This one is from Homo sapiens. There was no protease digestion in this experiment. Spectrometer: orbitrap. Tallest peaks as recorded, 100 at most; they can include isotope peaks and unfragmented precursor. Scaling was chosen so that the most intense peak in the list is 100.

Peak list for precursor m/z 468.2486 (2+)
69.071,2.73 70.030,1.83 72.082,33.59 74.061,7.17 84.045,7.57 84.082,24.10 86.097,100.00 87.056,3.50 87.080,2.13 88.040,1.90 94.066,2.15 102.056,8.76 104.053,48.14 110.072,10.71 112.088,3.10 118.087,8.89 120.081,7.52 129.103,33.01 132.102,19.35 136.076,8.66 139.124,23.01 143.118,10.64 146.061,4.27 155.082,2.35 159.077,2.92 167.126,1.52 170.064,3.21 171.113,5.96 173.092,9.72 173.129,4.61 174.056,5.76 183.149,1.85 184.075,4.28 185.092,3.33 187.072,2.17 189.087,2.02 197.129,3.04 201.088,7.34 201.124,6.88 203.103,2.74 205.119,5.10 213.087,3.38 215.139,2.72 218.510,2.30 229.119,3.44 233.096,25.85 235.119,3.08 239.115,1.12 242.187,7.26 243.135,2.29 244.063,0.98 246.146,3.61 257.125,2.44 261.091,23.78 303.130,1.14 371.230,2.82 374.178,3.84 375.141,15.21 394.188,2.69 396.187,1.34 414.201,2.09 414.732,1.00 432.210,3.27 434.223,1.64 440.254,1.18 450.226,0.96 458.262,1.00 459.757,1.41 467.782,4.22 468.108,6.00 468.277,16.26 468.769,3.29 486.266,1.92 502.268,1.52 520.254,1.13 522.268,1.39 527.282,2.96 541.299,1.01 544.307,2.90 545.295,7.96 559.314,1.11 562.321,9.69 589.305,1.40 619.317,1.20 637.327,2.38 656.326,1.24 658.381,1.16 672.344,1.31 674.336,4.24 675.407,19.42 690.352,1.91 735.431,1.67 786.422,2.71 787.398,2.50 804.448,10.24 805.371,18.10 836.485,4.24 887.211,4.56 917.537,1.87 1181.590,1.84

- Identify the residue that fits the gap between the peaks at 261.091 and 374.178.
  The step is 113.087; leucine or isoleucine (L/I) has residue mass 113.084 and matches it.

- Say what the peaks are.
  132.102 -> y1 +I, 246.146 -> y2 +N, 434.223 -> y4 +ST, 562.321 -> y5 +K, 675.407 -> y6 +L, 804.448 -> y7 +E, 261.091 -> b2 +ME, 374.178 -> b3 +L, 502.268 -> b4 +K, 589.305 -> b5 +S, 690.352 -> b6 +T, 229.119 -> y2-17, 544.307 -> y5-18, 545.295 -> y5-17, 658.381 -> y6-17, 672.344 -> b6-18, 394.188 -> b7-17^2, 233.096 -> a2, 189.087 -> internal ST, 215.139 -> internal EL-28, 242.187 -> internal LK, 243.135 -> internal EL, 303.130 -> internal STN, 371.230 -> internal ELK, 458.262 -> internal ELKS, 74.061 -> immonium T, 84.045 -> immonium E-18, 84.082 -> immonium K-17, 86.097 -> immonium L/I, 87.056 -> immonium N, 102.056 -> immonium E, 104.053 -> immonium M

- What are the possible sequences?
  MELKSTNI - 99%

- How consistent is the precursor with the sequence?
  The calculated value is m/z 468.2470, and the resulting error is +3.5 ppm.

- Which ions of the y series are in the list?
  y1, y2, y4, y5, y6 and y7.